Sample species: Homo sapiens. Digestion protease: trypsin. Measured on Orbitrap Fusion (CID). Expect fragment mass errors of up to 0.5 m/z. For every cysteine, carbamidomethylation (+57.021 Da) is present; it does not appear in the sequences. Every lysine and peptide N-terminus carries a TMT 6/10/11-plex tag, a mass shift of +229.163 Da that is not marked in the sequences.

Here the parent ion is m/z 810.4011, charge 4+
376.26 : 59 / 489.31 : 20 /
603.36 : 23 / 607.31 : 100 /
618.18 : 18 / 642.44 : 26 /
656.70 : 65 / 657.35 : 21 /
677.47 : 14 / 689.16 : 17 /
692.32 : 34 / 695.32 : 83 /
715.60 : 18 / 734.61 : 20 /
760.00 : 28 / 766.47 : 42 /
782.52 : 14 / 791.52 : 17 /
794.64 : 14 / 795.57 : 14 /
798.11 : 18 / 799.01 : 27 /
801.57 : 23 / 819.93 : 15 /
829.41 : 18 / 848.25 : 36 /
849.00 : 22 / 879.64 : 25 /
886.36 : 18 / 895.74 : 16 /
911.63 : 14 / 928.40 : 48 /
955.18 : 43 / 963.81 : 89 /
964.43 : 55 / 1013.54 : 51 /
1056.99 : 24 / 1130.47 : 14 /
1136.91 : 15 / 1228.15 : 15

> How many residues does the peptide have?
A total of 25 residues.

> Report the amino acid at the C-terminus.
That is lysine (K).

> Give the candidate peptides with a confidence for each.
CAYAPSGNYVACGGLDNICSIYNLK
Confidence in the match: 99%

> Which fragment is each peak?
y1	376.26
y2	489.31
y3	603.36
b9^2+ or b3-NH3	607.31
y9^2+	677.47
b11^2+	692.32
b4	695.32
y4	766.47
y11^2+	791.52
y12^2+	819.93
b14^2+	829.41
y13^2+	848.25
y5	879.64
b15^2+	886.36
y14^2+	928.40
y15^2+	963.81
y16^2+	1013.54
b18^2+	1056.99
b19^2+	1136.91
b21-H2O^2+	1228.15

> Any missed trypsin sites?
Count: 0.

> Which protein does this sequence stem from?
Guanine nucleotide-binding protein subunit beta-4 (GNB4, Q9HAV0), residues 103 to 127; the same sequence is also encoded elsewhere (other genes: 1).

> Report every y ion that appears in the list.
y1, y2, y3, y4, y5, y9, y11, y12, y13, y14, y15 and y16.

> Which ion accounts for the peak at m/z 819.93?
That's y12^2+ at m/z 819.93, in other words the last 12 residues (GLDNICSIYNLK), charge 2+.